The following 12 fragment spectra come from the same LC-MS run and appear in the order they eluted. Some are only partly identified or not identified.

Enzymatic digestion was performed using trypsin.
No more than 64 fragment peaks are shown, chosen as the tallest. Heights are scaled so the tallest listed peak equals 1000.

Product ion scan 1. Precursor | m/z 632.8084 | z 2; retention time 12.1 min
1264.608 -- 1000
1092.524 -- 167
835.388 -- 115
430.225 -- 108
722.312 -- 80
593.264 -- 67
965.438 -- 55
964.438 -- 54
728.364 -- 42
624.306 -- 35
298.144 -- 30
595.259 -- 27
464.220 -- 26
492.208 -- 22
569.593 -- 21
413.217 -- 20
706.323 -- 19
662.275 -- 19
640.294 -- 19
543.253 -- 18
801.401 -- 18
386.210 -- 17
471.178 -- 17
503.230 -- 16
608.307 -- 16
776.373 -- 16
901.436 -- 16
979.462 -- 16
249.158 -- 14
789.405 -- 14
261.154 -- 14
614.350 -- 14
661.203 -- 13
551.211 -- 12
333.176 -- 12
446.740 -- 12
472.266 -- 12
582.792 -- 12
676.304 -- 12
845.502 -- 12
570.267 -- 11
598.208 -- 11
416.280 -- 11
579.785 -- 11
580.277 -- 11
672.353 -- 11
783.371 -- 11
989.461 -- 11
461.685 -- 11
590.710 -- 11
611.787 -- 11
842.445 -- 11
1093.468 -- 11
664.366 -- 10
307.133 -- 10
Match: TAKELEEMTGR (confident)
Precursor mass error: -8.4 ppm; Cleavages seen: 6 of 10; Precursor neutral mass: 1263.602 Da
Fragment ions: 430.225 is b4+, 464.220 is y4+, 593.264 is y5+, 624.306 is precursor-NH3++, 672.353 is b6+, 722.312 is y6+, 783.371 is b7-H2O+, 801.401 is b7+, 835.388 is y7+, 964.438 is y8+, 965.438 is y8+ iso1, 1092.524 is y9+, 1264.608 is precursor+

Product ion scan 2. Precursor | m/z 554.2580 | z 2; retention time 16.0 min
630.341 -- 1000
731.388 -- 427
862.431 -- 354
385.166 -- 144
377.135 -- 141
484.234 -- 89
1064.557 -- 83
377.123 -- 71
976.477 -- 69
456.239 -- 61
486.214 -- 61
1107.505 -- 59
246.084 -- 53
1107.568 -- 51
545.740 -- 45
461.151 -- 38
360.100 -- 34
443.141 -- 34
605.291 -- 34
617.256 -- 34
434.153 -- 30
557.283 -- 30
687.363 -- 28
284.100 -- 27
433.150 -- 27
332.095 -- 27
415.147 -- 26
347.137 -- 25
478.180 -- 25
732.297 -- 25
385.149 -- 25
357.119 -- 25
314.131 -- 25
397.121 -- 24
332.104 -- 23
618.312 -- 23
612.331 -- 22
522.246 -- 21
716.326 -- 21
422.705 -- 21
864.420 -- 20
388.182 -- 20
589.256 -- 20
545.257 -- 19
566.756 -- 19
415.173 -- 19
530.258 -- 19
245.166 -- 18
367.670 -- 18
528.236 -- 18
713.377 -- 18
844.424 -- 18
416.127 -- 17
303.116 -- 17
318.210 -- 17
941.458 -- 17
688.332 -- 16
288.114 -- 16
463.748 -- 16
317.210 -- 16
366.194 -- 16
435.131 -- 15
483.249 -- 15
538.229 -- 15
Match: MNMTPSEAVK (fairly confident)
Precursor mass error: -7.7 ppm; Cleavages seen: 4 of 9; Precursor neutral mass: 1106.501 Da
Fragment ions: 314.131 is PSE internal, 347.137 is NMT internal, 360.100 is b3-NH3+, 366.194 is y7++, 377.135 is b3+, 461.151 is b4-NH3+, 478.180 is b4+, 545.257 is precursor-H2O++, 545.740 is precursor-NH3++, 612.331 is y6-H2O+, 630.341 is y6+, 713.377 is y7-H2O+, 731.388 is y7+, 844.424 is y8-H2O+, 862.431 is y8+, 976.477 is y9+

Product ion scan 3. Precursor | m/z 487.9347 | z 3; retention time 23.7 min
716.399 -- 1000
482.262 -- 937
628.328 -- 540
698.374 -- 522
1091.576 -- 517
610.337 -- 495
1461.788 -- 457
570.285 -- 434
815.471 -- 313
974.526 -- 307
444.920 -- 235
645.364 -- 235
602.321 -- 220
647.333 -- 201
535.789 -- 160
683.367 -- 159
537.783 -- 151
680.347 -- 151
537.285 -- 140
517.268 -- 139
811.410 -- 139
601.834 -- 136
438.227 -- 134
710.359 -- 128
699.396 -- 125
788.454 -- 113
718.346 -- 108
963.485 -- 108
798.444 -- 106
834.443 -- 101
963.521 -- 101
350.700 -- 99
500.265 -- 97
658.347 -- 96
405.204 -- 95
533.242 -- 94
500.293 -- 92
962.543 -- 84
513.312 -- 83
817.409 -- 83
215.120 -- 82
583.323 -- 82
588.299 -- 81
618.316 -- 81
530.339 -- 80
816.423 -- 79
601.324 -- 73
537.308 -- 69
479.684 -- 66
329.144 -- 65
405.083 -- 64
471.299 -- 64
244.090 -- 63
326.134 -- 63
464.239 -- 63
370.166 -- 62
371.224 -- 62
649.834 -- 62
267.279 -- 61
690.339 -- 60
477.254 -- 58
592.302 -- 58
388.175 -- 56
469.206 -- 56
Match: ELKEFVADRLNK (confident)
Precursor mass error: -11.2 ppm; Cleavages seen: 10 of 11; Precursor neutral mass: 1460.782 Da
Fragment ions: 371.224 is b3+, 444.920 is y11+++, 482.262 is precursor-NH3+++, 500.265 is b4+, 513.312 is y4-NH3+, 530.339 is y4+, 535.789 is b9-H2O++, 537.285 is y9-H2O++, 537.783 is y9-NH3++, 601.324 is b10++, 601.834 is y10-NH3++, 610.337 is y10++, 628.328 is y5-NH3+, 645.364 is y5+, 647.333 is b5+, 649.834 is b11-NH3++, 658.347 is b11++, 716.399 is y6+, 798.444 is y7-NH3+, 815.471 is y7+, 962.543 is y8+, 1091.576 is y9+, 1461.788 is precursor+

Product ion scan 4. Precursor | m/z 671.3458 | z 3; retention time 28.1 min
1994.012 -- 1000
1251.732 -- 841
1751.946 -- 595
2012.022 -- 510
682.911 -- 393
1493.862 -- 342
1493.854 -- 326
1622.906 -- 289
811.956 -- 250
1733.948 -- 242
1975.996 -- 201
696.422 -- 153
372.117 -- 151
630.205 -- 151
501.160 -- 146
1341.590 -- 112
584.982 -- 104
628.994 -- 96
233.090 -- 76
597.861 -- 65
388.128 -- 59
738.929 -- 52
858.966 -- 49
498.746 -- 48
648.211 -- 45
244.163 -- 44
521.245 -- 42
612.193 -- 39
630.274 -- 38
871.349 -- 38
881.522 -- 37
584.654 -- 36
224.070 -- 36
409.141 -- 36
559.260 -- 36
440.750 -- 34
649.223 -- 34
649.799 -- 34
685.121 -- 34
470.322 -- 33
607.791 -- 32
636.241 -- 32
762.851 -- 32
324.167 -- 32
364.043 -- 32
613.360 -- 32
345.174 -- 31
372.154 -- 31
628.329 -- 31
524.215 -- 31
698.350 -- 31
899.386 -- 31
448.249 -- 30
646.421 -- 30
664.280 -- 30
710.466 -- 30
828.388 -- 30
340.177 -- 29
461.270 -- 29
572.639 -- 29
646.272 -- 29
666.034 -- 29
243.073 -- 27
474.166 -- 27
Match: EMEEELGAGNKKPEILPK (confident)
Precursor mass error: -7.0 ppm; Cleavages seen: 11 of 17; Precursor neutral mass: 2011.016 Da
Fragment ions: 233.090 is a2+, 243.073 is b2-H2O+, 244.163 is y2+, 372.117 is b3-H2O+, 470.322 is y4+, 501.160 is b4-H2O+, 584.654 is y16+++, 597.861 is y11++, 628.329 is y17+++, 630.205 is b5-H2O+, 648.211 is b5+, 649.799 is b12-H2O++, 682.911 is y13++, 696.422 is y6+, 738.929 is y14-NH3++, 762.851 is b14-H2O++, 811.956 is y15++, 828.388 is b15++, 871.349 is b8-H2O+, 1251.732 is y12+, 1493.862 is y14+, 1622.906 is y15+, 1733.948 is y16-H2O+, 1751.946 is y16+, 2012.022 is precursor+

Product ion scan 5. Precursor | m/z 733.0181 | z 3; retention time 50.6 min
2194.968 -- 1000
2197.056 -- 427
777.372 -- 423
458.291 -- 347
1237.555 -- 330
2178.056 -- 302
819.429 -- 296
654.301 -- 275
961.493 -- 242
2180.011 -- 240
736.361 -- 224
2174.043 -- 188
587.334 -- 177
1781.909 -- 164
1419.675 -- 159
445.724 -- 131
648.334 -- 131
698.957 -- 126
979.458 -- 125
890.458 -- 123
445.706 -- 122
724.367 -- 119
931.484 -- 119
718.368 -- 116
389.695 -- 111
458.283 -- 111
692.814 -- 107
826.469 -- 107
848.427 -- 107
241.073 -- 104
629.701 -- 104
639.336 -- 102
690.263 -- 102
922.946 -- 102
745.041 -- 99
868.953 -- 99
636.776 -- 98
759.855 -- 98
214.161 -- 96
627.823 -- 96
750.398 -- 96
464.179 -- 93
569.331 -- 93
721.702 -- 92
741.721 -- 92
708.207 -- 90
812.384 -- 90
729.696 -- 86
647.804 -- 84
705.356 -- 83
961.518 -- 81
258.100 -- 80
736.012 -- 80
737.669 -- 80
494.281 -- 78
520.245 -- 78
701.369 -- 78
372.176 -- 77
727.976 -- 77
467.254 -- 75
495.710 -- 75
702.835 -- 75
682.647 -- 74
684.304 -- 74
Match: GFKSDIEIAQEC(cam)TMEPITK (confident)
Precursor mass error: -5.4 ppm; Cleavages seen: 9 of 18; Precursor neutral mass: 2196.032 Da
Fragment ions: 445.724 is b8++, 458.291 is y4+, 569.331 is y5-H2O+, 587.334 is y5+, 648.334 is b6+, 654.301 is y11++, 718.368 is y6+, 777.372 is b7+, 819.429 is y7+, 890.458 is b8+, 961.493 is b9+, 979.458 is y8+

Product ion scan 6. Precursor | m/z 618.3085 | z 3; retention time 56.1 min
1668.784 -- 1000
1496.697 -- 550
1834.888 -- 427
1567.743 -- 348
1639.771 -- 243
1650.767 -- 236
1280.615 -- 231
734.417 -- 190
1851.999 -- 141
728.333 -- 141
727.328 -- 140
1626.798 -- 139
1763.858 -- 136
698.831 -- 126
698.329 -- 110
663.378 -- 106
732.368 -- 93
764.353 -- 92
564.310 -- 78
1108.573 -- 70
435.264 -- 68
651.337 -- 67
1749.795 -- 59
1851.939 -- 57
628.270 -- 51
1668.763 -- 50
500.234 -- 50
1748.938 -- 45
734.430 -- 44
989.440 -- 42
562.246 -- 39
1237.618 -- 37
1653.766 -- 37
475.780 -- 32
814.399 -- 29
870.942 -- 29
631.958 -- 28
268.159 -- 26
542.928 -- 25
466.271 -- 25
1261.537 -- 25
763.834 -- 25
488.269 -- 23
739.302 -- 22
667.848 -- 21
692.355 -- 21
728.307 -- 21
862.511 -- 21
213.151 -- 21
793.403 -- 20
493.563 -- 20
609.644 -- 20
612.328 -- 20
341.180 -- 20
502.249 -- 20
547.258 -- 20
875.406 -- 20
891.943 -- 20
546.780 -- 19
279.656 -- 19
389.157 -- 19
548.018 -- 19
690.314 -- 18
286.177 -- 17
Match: ALTATDGDMDKAVEFLR (confident)
Precursor mass error: +0.0 ppm; Cleavages seen: 11 of 16; Precursor neutral mass: 1851.904 Da
Fragment ions: 286.177 is b3+, 435.264 is y3+, 564.310 is y4+, 663.378 is y5+, 698.329 is y12++, 698.831 is y12++ iso1, 727.328 is b8-H2O+, 734.417 is y6+, 862.511 is y7+, 1108.573 is y9+, 1280.615 is y11+, 1496.697 is y13+, 1567.743 is y14+, 1650.767 is y15-H2O+, 1668.784 is y15+, 1763.858 is y16-H2O+

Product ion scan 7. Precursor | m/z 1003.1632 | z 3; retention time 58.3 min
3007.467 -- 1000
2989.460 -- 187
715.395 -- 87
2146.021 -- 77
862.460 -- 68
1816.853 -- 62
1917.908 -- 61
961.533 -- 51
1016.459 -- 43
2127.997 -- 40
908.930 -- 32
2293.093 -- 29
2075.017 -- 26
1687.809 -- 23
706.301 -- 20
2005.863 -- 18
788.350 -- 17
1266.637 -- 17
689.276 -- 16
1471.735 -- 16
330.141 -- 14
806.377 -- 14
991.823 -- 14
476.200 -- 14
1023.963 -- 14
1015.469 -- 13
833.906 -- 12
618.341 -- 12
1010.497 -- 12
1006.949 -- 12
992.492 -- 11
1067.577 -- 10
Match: QFAETEVKPLAQETDETEVFPAETVAK (fairly confident)
Precursor mass error: -1.1 ppm; Cleavages seen: 11 of 26; Precursor neutral mass: 3006.468 Da
Fragment ions: 330.141 is b3-NH3+, 618.341 is y6+, 689.276 is b6-NH3+, 706.301 is b6+, 715.395 is y7+, 788.350 is b7-NH3+, 862.460 is y8+, 908.930 is b16++, 961.533 is y9+, 1015.469 is b18-NH3++, 1023.963 is b18++, 1266.637 is y23++, 1471.735 is b13+, 1687.809 is b15+, 1816.853 is b16+, 1917.908 is b17+, 2075.017 is y19+, 2127.997 is b19-H2O+, 2146.021 is b19+, 2293.093 is b20+, 3007.467 is precursor+

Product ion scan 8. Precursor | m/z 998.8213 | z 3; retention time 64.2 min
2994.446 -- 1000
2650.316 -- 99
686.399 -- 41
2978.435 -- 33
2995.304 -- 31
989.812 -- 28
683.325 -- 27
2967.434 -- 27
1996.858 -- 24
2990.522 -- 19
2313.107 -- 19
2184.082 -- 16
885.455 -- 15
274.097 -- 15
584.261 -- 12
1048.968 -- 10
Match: GTDAPAAVQASYDNDKTDEFVLPTVIEK (tentative)
Precursor neutral mass: 2993.442 Da
Fragment ions: 274.097 is b3+, 584.261 is b7+, 683.325 is b8+, 686.399 is y6+, 1048.968 is b20++, 2184.082 is y19+, 2650.316 is y24+, 2994.446 is precursor+

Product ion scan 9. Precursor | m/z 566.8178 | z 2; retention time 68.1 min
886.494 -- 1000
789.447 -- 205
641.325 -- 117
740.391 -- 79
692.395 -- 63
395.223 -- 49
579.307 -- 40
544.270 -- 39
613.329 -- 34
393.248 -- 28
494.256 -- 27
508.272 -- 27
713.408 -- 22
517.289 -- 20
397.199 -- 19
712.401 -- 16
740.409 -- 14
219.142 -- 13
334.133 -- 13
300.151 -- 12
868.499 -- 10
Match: VFPPIADFVK (confident)
Precursor mass error: -10.4 ppm; Cleavages seen: 7 of 9; Precursor neutral mass: 1131.621 Da
Fragment ions: 300.151 is IAD internal, 393.248 is y3+, 395.223 is y7++, 494.256 is PPIAD internal, 508.272 is y4+, 517.289 is y9++, 544.270 is PIADF internal, 579.307 is y5+, 641.325 is PPIADF internal, 692.395 is y6+, 712.401 is a7+, 740.391 is b7+, 789.447 is y7+, 868.499 is y8-H2O+, 886.494 is y8+

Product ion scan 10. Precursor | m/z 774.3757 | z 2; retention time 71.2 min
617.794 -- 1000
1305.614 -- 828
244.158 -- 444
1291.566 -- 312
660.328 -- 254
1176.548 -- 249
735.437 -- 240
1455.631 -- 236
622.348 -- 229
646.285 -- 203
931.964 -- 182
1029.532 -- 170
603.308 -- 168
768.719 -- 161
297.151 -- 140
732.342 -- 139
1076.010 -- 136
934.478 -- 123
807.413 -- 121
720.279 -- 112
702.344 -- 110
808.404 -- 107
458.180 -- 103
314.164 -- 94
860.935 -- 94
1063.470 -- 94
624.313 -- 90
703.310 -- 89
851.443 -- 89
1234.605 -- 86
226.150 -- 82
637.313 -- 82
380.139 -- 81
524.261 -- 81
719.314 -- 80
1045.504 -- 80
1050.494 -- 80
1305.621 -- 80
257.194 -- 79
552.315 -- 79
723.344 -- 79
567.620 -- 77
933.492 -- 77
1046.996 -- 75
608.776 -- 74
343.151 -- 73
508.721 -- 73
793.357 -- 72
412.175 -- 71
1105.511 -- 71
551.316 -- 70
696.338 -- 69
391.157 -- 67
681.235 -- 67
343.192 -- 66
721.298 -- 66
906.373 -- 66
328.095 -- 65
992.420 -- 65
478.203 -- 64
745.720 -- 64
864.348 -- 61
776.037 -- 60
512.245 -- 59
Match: EIAPSGWFGPFDPK (fairly confident)
Precursor mass error: -5.7 ppm; Cleavages seen: 6 of 13; Precursor neutral mass: 1546.737 Da
Fragment ions: 314.164 is b3+, 478.203 is SGWF internal, 603.308 is y5+, 617.794 is y11++, 660.328 is y6+, 723.344 is b7-H2O+, 807.413 is y7+, 1050.494 is y9+, 1234.605 is y11+, 1305.621 is y12+
Another precursor seems to contribute: LGGDDFDQKVTDYMLAEFKK, 3+, precursor 774.04. Ions: 551.316 is y4+, 622.348 is y5+, 720.279 is b7+, 735.437 is y6+, 1029.532 is y8+, 1176.548 is b11+, 1291.566 is b12+

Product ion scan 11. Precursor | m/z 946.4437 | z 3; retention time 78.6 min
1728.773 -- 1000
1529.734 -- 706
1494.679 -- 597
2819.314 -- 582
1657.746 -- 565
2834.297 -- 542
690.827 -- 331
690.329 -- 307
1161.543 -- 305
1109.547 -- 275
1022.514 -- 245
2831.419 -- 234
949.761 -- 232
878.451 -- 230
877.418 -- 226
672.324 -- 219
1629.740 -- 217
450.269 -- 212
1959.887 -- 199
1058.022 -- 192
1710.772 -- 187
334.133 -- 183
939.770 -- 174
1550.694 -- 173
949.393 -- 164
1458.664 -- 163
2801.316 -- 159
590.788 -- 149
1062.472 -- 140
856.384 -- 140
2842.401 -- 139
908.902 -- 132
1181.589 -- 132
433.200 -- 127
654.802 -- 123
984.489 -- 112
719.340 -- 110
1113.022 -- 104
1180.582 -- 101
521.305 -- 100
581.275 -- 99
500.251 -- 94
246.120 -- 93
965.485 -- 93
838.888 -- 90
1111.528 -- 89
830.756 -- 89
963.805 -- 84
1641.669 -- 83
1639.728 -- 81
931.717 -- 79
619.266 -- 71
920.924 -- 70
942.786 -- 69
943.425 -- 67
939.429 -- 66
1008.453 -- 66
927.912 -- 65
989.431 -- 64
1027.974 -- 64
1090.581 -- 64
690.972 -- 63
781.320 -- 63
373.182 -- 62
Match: EGLAQNYTGQVFADYASGSLDEAGFVK (leaning); alternatively EGIAQNYTGQVFADYASGSLDEAGFVK (doubtful)
Precursor neutral mass: 2836.309 Da
Fragment ions under the best match: 450.269 is y4+, 521.305 is y5+, 590.788 is y12++, 672.324 is y13++, 838.888 is y16++, 877.418 is b8+, 878.451 is y8+, 965.485 is y9+, 1022.514 is y10+, 1062.472 is b10+, 1109.547 is y11+, 1113.022 is y21++, 1161.543 is b11+, 1180.582 is y12+, 1181.589 is y12+ iso1, 1458.664 is y14+, 1494.679 is b14+, 1629.740 is a15+, 1639.728 is b15-H2O+, 1657.746 is b15+, 1710.772 is b16-H2O+, 1728.773 is b16+, 1959.887 is b19+

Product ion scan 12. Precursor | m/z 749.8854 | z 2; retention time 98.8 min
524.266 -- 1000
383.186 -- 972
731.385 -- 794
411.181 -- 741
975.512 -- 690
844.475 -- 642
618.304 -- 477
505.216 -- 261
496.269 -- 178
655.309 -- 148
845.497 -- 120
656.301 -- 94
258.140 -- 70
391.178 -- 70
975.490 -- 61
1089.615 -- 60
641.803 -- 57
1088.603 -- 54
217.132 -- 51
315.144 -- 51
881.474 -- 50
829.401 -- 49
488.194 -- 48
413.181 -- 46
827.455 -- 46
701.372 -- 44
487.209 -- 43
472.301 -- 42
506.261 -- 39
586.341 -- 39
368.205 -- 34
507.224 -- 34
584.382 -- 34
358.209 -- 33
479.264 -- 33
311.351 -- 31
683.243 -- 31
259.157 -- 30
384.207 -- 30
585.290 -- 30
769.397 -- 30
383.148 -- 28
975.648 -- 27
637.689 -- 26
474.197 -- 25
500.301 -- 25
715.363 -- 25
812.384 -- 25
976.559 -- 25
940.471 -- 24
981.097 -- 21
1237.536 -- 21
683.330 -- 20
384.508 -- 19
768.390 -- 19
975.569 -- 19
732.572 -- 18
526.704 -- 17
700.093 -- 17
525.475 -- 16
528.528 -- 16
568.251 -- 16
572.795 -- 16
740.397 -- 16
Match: (pyro)-QADIIMILINDEK (confident)
Precursor mass error: -12.4 ppm; Cleavages seen: 7 of 12; Precursor neutral mass: 1497.756 Da
Fragment ions: 258.140 is y2-H2O+, 383.186 is a4+, 391.178 is y3+, 411.181 is b4+, 487.209 is y4-H2O+, 488.194 is y4-NH3+, 505.216 is y4+, 506.261 is b5-H2O+, 524.266 is b5+, 618.304 is y5+, 655.309 is b6+, 731.385 is y6+, 740.397 is a7+, 768.390 is b7+, 827.455 is y7-NH3+, 844.475 is y7+, 881.474 is b8+, 975.512 is y8+, 976.559 is b9-H2O+, 1088.603 is y9+, 1089.615 is y9+ iso1